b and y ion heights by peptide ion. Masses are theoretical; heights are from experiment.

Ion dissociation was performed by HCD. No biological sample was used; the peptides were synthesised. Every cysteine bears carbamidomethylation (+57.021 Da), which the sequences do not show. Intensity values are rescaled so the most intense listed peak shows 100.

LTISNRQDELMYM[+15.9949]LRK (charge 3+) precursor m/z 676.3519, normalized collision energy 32
147.113 22% (y_1)
215.139 50% (b_2)
363.702 12% (y_5++)
416.298 7% (y_3)
429.222 17% (y_6++)
485.764 7% (y_7++)
529.267 14% (b_9++)
563.333 15% (y_4)
726.397 27% (y_5)
806.900 12% (y_12++)
850.416 68% (y_13++)
857.437 34% (y_6)
906.958 100% (y_14++)
928.485 11% (b_8)
957.482 65% (y_15++)
970.521 10% (y_7)
1057.527 28% (b_9)
1170.611 11% (b_10)
1301.652 6% (b_11)

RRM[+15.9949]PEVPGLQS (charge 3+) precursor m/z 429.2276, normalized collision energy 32
106.050 20% (y_1)
234.108 2% (y_2)
343.674 11% (b_5++)
393.208 14% (b_6++)
441.734 3% (b_7++)
460.245 1% (b_3)
470.245 100% (b_8++)
526.787 21% (b_9++)
590.816 3% (b_10++)
785.409 1% (b_6)
939.483 3% (b_8)

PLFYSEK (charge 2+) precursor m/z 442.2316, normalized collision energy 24
147.113 13% (y_1)
211.144 41% (b_2)
276.155 3% (y_2)
358.213 8% (b_3)
363.187 10% (y_3)
521.276 3% (b_4)
526.251 17% (y_4)
608.308 2% (b_5)
673.319 100% (y_5)
737.350 2% (b_6)
786.403 49% (y_6)

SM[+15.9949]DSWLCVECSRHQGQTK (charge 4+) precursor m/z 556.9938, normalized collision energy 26
147.113 5% (y_1)
235.075 12% (b_2)
350.102 4% (b_3)
410.860 4% (y_10+++)
437.134 5% (b_4)
443.882 8% (y_11+++)
471.249 4% (y_8++)
497.226 21% (y_12+++)
534.921 13% (y_13+++)
551.265 29% (y_9++)
596.947 9% (y_14+++)
615.786 73% (y_10++)
623.213 18% (b_5)
625.958 7% (y_15+++)
664.300 29% (y_16+++)
665.320 82% (y_11++)
713.312 4% (y_17+++)
736.297 10% (b_6)
745.335 100% (y_12++)
801.877 26% (y_13++)
894.917 6% (y_14++)
896.328 3% (b_7)

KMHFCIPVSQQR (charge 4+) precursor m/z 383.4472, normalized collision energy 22
175.119 12% (y_1)
216.122 2% (y_3++)
259.638 11% (y_4++)
260.143 4% (b_2)
303.178 31% (y_2)
305.484 2% (b_7+++)
352.654 8% (b_5++)
397.202 3% (b_3)
409.196 100% (b_6++)
431.236 37% (y_3)
457.722 69% (b_7++)
507.257 24% (b_8++)
518.268 99% (y_4)
550.773 3% (b_9++)
617.337 2% (y_5)
704.301 4% (b_5)
817.385 13% (b_6)